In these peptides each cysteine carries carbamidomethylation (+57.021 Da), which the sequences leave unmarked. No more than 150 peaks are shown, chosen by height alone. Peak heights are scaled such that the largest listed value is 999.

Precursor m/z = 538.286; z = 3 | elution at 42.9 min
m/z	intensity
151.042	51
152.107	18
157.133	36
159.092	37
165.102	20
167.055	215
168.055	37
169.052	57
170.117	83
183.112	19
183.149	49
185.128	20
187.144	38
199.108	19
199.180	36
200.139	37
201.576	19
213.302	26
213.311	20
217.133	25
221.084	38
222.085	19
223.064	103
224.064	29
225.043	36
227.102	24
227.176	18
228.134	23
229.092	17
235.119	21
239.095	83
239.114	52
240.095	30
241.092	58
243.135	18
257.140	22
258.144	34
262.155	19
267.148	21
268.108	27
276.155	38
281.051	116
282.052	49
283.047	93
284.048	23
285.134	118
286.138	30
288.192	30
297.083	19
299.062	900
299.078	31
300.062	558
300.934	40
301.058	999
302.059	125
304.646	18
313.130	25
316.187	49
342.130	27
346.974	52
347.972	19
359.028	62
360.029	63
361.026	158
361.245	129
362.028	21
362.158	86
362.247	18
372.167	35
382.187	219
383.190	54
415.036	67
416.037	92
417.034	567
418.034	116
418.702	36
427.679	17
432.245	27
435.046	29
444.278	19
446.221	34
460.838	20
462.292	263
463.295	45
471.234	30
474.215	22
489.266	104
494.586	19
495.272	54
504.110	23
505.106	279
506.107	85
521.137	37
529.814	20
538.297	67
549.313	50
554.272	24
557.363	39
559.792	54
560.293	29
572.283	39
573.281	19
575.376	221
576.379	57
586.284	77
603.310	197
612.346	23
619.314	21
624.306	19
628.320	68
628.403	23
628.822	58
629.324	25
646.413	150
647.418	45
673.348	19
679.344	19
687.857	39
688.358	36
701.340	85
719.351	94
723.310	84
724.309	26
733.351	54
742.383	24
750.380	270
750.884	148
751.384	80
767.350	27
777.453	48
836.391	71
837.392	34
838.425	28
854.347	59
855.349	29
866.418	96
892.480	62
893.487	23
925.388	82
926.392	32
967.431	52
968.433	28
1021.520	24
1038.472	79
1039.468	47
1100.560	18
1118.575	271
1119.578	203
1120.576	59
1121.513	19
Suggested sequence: LPFHPEDMALTK(hib)K
ID confidence: 90%
Modifications: hydroxyisobutyrylation on K12 | Elemental formula: C74H117N17O21S | Calculated mass: 1611.8331 Da | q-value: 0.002 | Neutral mass: 1611.836 Da
Peak identities: 361.25 = y2 | 462.29 = y3 | 575.38 = y4 | 288.19 = y4 2+ | 646.41 = y5 | 777.45 = y6 | 892.48 = y7 | 1021.52 = y8 | 1118.58 = y9 | 559.79 = y9 2+ | 628.32 = y10 2+ | 750.38 = y12 2+ | 495.27 = b4 | 836.39 = b7 | 418.70 = b7 2+ | 967.43 = b8 | 1038.47 = b9 | 444.28 = y3-H2O | 557.36 = y4-H2O | 628.40 = y5-H2O | 1100.56 = y9-H2O | 619.31 = y10-H2O 2+ | 183.15 = a2 | 342.13 = internal PED | 382.19 = internal PFH | 723.31 = internal PFHPED | 362.25 = y2 isotope | 383.19 = internal PFH isotope | 463.30 = y3 isotope | 560.29 = y9 2+ isotope | 576.38 = y4 isotope | 628.82 = y10 2+ isotope | 629.32 = y10 2+ 2nd isotope | 647.42 = y5 isotope | 724.31 = internal PFHPED isotope | 750.88 = y12 2+ isotope | 751.38 = y12 2+ 2nd isotope | 837.39 = b7 isotope | 893.49 = y7 isotope | 968.43 = b8 isotope | 1039.47 = b9 isotope | 1119.58 = y9 isotope | 1120.58 = y9 2nd isotope

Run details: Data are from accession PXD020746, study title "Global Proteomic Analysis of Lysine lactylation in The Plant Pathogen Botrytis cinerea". Recorded for this sample: organism: Botrytis cinerea; strain: B05.10; material: mycelium; genotype: wild type; medium: YEPD; extract: anti-lactyllysine enriched tryptic peptides. The digestion used trypsin. Tandem mass spectra were obtained on Q Exactive HF by means of HCD fragmentation.